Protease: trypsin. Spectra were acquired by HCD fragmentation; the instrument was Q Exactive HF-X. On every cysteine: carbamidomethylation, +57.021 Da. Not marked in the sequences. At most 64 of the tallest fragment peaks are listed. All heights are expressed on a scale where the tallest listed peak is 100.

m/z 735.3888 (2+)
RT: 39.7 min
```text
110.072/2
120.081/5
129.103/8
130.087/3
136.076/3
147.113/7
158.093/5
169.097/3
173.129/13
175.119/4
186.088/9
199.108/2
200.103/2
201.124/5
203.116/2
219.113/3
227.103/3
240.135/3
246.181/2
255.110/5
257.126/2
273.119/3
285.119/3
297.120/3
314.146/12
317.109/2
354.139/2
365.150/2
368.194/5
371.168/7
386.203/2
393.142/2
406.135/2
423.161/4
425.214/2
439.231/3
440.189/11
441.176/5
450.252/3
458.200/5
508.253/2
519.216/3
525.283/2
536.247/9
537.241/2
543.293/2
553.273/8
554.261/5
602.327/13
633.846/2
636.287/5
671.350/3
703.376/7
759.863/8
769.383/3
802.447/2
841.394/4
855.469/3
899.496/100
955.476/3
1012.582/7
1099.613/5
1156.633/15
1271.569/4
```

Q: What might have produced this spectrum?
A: NAQGSIPVTPGTATR (confident, 99%)

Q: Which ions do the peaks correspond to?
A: 175.119 -> y1, 602.327 -> y6, 703.376 -> y7, 802.447 -> y8, 899.496 -> y9, 450.252 -> y9^2+, 1012.582 -> y10, 1099.613 -> y11, 1156.633 -> y12, 186.088 -> b2, 314.146 -> b3, 371.168 -> b4, 458.200 -> b5, 633.846 -> y13-18^2+, 297.120 -> b3-17, 354.139 -> b4-17, 440.189 -> b5-18, 441.176 -> b5-17, 553.273 -> b6-18, 554.261 -> b6-17, 158.093 -> a2, 173.129 -> internal-SI-28, 199.108 -> internal-TP, 200.103 -> internal-AQ, 201.124 -> internal-SI, 255.110 -> internal-QGS-18, 257.126 -> internal-AQG, 273.119 -> internal-QGS, 386.203 -> internal-QGSI

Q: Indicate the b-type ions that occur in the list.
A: b2, b3, b4 and b5.